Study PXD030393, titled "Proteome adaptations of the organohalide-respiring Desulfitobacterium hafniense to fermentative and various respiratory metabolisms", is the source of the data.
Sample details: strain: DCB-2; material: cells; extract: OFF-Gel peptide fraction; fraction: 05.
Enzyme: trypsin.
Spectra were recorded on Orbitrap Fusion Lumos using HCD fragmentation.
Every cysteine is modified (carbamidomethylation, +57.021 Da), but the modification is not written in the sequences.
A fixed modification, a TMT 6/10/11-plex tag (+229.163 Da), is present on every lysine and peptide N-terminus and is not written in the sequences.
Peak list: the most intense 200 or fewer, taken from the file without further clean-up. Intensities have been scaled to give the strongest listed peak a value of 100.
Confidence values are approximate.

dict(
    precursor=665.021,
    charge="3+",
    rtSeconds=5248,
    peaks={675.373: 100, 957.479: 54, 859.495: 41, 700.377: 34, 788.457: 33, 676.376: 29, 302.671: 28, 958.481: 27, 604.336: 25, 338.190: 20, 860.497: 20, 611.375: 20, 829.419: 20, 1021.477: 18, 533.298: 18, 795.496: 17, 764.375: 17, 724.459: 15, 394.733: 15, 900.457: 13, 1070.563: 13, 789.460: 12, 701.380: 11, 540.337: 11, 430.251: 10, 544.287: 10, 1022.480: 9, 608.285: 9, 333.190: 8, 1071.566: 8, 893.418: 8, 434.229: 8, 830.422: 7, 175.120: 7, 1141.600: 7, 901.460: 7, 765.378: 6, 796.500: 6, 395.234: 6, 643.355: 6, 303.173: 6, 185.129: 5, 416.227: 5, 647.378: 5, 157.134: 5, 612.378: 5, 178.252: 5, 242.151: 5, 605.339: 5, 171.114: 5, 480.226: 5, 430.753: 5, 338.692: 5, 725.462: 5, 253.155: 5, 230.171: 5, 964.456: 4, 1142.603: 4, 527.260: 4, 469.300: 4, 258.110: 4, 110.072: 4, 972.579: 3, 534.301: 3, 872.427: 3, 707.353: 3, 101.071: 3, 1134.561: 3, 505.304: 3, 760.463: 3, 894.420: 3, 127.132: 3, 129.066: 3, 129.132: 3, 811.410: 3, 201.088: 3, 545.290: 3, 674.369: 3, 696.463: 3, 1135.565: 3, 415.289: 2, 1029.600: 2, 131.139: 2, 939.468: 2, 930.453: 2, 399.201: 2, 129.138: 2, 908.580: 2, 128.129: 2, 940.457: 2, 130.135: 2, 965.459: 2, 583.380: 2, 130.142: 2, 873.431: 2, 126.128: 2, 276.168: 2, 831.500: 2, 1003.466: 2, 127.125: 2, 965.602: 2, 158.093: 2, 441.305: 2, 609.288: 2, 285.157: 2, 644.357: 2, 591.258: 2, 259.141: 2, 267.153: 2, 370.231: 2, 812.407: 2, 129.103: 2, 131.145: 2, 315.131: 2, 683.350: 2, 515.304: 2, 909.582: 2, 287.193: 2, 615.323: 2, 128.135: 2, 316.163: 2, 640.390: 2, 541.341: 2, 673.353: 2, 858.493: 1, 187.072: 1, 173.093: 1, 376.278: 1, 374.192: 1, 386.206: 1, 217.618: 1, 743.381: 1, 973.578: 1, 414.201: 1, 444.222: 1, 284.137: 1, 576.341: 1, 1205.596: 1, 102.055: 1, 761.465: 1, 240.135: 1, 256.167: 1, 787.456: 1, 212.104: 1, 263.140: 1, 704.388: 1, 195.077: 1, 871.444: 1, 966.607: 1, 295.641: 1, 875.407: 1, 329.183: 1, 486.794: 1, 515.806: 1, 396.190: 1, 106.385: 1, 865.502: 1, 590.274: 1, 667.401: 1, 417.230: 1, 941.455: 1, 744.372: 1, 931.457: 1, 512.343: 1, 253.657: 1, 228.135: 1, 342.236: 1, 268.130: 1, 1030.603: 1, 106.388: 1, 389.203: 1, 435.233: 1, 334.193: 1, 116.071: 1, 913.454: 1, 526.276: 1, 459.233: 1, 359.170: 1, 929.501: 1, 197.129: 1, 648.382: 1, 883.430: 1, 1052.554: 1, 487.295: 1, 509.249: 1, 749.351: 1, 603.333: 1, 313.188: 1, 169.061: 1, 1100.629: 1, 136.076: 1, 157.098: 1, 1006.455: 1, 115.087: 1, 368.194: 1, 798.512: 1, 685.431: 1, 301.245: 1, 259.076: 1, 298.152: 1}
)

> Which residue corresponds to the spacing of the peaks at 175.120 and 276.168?
Gap: 101.048 | Match: threonine (T) | Residue mass: 101.048

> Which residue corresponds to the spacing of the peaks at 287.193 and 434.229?
Delta = 147.036; match: methionine (M) with oxidation (residue mass 147.035).

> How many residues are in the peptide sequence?
18 residues in total.

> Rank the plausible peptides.
GM[Oxidation]VAALALGAEGVQM[Oxidation]GTR
Confidence: confident

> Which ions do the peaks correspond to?
- 175.120: y1
- 276.168: y2
- 333.190: y3
- 480.226: y4
- 608.285: y5
- 707.353: y6
- 764.375: y7
- 893.418: y8
- 964.456: y9
- 1021.477: y10
- 1134.561: y11
- 1205.596: y12
- 287.193: b1
- 434.229: b2
- 533.298: b3
- 604.336: b4
- 675.373: b5
- 788.457: b6
- 859.495: b7
- 972.579: b8
- 1029.600: b9
- 1100.629: b10
- 158.093: y1-NH3
- 259.141: y2-NH3
- 316.163: y3-NH3
- 416.227: y4-CH4SO
- 544.287: y5-CH4SO
- 590.274: y5-H2O
- 591.258: y5-NH3
- 295.641: y5-H2O++
- 643.355: y6-CH4SO
- 700.377: y7-CH4SO
- 829.419: y8-CH4SO
- 875.407: y8-H2O
- 900.457: y9-CH4SO
- 957.479: y10-CH4SO
- 1003.466: y10-H2O
- 1070.563: y11-CH4SO
- 1141.600: y12-CH4SO
- 370.231: b2-CH4SO
- 469.300: b3-CH4SO
- 540.337: b4-CH4SO
- 611.375: b5-CH4SO
- 724.459: b6-CH4SO
- 795.496: b7-CH4SO
- 908.580: b8-CH4SO
- 965.602: b9-CH4SO
- 505.304: a3
- 576.341: a4
- 647.378: a5
- 760.463: a6
- 831.500: a7
- 129.066: int(GA)
- 129.103: int(GV-CO)
- 157.098: int(GV)
- 157.134: int(AL-CO)
- 169.061: int(EG-H2O)
- 171.114: int(VA)
- 173.093: int(AE-CO)
- 185.129: int(AL)
- 187.072: int(EG)
- 201.088: int(AE)
- 228.135: int(VQ)
- 242.151: int(VAA)
- 256.167: int(AAL)
- 258.110: int(GAE)
- 285.157: int(GVQ)
- 313.188: int(ALGA)
- 315.131: int(GAEG)
- 414.201: int(EGVQ)
- 101.071: immonium Q
- 102.055: immonium E
- 230.171: cleaved tag
- 126.128: reporter ion
- 127.125: reporter ion
- 127.132: reporter ion
- 128.129: reporter ion
- 128.135: reporter ion
- 129.132: reporter ion
- 129.138: reporter ion
- 130.135: reporter ion
- 130.142: reporter ion
- 131.139: reporter ion
- 131.145: reporter ion
- 334.193: y3 M+1
- 417.230: y4-CH4SO M+1
- 435.233: b2 M+1
- 534.301: b3 M+1
- 541.341: b4-CH4SO M+1
- 545.290: y5-CH4SO M+1
- 605.339: b4 M+1
- 609.288: y5 M+1
- 612.378: b5-CH4SO M+1
- 644.357: y6-CH4SO M+1
- 648.382: a5 M+1
- 676.376: b5 M+1
- 701.380: y7-CH4SO M+1
- 725.462: b6-CH4SO M+1
- 761.465: a6 M+1
- 765.378: y7 M+1
- 789.460: b6 M+1
- 796.500: b7-CH4SO M+1
- 830.422: y8-CH4SO M+1
- 860.497: b7 M+1
- 894.420: y8 M+1
- 901.460: y9-CH4SO M+1
- 909.582: b8-CH4SO M+1
- 958.481: y10-CH4SO M+1
- 965.459: y9 M+1
- 966.607: b9-CH4SO M+1
- 973.578: b8 M+1
- 1022.480: y10 M+1
- 1030.603: b9 M+1
- 1071.566: y11-CH4SO M+1
- 1135.565: y11 M+1
- 1142.603: y12-CH4SO M+1

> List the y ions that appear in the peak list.
y1, y2, y3, y4, y5, y6, y7, y8, y9, y10, y11 and y12.

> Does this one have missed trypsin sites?
Missed sites: 0.

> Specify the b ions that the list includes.
b1, b2, b3, b4, b5, b6, b7, b8, b9 and b10.